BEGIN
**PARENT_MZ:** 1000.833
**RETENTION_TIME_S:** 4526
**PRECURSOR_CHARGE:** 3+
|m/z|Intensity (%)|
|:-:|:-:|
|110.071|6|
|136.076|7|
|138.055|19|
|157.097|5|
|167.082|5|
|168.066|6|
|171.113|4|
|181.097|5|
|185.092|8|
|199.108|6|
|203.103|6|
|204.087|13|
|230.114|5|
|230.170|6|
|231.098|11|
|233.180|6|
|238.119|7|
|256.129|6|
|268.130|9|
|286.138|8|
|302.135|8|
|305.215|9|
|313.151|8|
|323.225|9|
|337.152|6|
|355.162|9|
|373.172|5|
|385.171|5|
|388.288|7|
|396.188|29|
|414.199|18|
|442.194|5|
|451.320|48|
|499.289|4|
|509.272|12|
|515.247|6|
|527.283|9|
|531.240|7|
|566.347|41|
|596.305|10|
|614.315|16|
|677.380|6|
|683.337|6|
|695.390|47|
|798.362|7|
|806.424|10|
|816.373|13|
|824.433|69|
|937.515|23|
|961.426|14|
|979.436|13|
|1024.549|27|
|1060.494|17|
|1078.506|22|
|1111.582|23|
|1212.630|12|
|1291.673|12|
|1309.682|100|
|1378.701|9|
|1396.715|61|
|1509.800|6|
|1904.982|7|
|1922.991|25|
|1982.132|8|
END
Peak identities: 136.076: imm Y, 157.097: internal PS-CO, 167.082: internal PS-H2O, 171.113: internal GL, 181.097: internal PT-H2O, 185.092: internal PS, 199.108: internal PT, 203.103: a2, 230.114: internal TQ, 231.098: b2, 238.119: internal PSA-H2O, 256.129: internal PSA, 286.138: internal GLD, 302.135: b3, 305.215: intact tag, 313.151: internal PSAG, 373.172: internal SPTS, 385.171: b4-H2O, 414.199: internal QGLD, 451.320: y1, 527.283: internal PSAGTI, 531.240: b5, 566.347: y2, 677.380: y3-H2O, 683.337: b7-H2O, 695.390: y3, 798.362: b8-H2O, 806.424: y4-H2O, 816.373: b8, 824.433: y4, 937.515: y5, 961.426: b9-H2O, 979.436: b9, 1024.549: y6, 1060.494: b10-H2O, 1078.506: b10, 1111.582: y7, 1212.630: y8, 1291.673: y9-H2O, 1309.682: y9, 1378.701: y10-H2O, 1396.715: y10, 1509.800: y11, 1904.982: y16-H2O, 1922.991: y16
Candidates, best first: {"TEATQGLDYVPSAGTISPTSSLEEDK(+304.21)": 0.99}
Explained intensity: 81%
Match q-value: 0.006
Measured neutral mass: 2999.477 Da

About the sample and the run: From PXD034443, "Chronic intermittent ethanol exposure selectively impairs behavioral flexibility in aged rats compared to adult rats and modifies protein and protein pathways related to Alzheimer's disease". The biological material was derived from Rattus norvegicus. Recorded for this sample: material: hippocampus; time: aged (70 weeks old at start); tmt mix: ethanol gavage and water gavage rats; fraction: 9. Protease for the digest: trypsin. These spectra were measured on Q Exactive HF.